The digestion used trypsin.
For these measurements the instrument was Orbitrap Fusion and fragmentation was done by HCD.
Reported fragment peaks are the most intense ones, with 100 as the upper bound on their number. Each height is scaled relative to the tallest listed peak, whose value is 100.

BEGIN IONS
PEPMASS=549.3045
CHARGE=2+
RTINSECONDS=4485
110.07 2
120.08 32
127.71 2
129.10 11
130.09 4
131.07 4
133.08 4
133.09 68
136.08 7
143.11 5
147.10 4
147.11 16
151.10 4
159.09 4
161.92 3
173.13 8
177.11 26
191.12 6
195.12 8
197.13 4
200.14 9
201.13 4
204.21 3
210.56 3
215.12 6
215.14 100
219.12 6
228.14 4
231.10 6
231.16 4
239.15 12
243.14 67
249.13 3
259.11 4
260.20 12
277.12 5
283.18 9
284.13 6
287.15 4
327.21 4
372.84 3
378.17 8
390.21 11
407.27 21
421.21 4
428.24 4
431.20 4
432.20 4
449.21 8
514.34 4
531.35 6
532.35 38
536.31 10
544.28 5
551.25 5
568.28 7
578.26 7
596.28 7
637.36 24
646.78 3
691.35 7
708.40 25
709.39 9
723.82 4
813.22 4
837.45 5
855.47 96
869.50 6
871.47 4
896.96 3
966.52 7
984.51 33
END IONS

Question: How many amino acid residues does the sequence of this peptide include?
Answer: The peptide is 9 residues long.

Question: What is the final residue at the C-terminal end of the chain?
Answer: Lysine, symbol K.

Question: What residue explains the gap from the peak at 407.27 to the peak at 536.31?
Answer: Peak-to-peak difference 129.04; matches glutamate (E), residue mass 129.04.

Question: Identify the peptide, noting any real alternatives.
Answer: IEFATEFLK (99%)

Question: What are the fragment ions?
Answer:
147.11 y1+
260.20 y2+
407.27 y3+
536.31 y4+
637.36 y5+
708.40 y6+
855.47 y7+
428.24 y7++
984.51 y8+
243.14 b2+
390.21 b3+
129.10 y1-H2O+
130.09 y1-NH3+
837.45 y7-H2O+
544.28 b5-H2O+
215.14 a2+
191.12 internal FA-CO
219.12 internal FA
231.10 internal TE
249.13 internal EF-CO
259.11 internal EF-H2O
277.12 internal EF
378.17 internal TEF
449.21 internal EFAT
120.08 imm F

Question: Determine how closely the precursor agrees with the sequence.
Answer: Computed m/z 549.2975, giving +12.7 ppm error.

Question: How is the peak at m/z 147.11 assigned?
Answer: The ion at m/z 147.11 is y1+, corresponding to the last residue (K), charge 1+.

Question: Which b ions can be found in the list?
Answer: b2 and b3.

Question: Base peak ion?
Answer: Ion: a2+. m/z: 215.14. Corresponds to the first 2 residues (IE), charge 1+, minus CO.